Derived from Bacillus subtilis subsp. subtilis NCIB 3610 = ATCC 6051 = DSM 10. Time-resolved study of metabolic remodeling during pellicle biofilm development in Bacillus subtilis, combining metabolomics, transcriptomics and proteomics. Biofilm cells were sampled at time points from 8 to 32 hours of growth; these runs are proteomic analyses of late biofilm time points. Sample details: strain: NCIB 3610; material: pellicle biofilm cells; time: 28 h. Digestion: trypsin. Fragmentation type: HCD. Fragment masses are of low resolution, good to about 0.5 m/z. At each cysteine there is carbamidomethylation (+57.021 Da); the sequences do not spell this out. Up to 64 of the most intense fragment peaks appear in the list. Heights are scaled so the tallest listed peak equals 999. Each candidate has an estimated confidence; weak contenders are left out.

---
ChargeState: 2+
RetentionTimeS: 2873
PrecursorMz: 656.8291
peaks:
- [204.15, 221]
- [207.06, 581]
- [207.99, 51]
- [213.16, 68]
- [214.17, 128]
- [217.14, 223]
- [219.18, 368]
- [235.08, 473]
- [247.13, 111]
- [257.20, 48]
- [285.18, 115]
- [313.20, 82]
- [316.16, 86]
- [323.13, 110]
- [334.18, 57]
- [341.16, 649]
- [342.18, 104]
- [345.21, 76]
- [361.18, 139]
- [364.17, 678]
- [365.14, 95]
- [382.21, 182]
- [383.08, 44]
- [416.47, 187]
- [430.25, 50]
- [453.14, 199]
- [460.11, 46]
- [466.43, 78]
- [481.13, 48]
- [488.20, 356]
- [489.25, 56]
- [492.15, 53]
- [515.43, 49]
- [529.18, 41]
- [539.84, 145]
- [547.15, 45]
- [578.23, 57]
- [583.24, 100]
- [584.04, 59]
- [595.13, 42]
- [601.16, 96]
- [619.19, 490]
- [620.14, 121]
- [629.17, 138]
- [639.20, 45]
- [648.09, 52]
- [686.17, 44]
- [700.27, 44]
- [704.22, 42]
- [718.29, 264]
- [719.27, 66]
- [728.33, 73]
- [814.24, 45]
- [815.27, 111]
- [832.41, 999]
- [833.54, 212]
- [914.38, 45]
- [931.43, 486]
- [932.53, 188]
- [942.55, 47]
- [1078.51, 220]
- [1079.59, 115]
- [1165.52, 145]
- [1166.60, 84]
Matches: {"FSFVNVMFHGK": "very strong, 99%"}
Explained intensity: 74%
Bonds covered: 9 of 10
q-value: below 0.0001
Organism: Bacillus subtilis
Measured neutral mass: 1311.644 Da
Stretches of unproven order: G10-K11
Peak assignments:
- y2, 204.15
- y3, 341.16
- y4, 488.20
- y5, 619.19
- y6, 718.29
- y7, 832.41
- y8, 931.43
- y8²⁺, 466.43
- y9, 1078.51
- y9²⁺, 539.84
- y10, 1165.52
- y10²⁺, 583.24
- b2, 235.08
- b3, 382.21
- b4, 481.13
- b5, 595.13
- y3-H2O, 323.13
- y7-NH3, 815.27
- y8-NH3, 914.38
- b2-H2O, 217.14
- b3-H2O, 364.17
- b5-NH3, 578.23
- a2, 207.06
- a4, 453.14
- b3-H2O+i, 365.14
- b3+i, 383.08
- y4+i, 489.25
- y5+i, 620.14
- y6+i, 719.27
- y7+i, 833.54
- y8+i, 932.53
- y9+i, 1079.59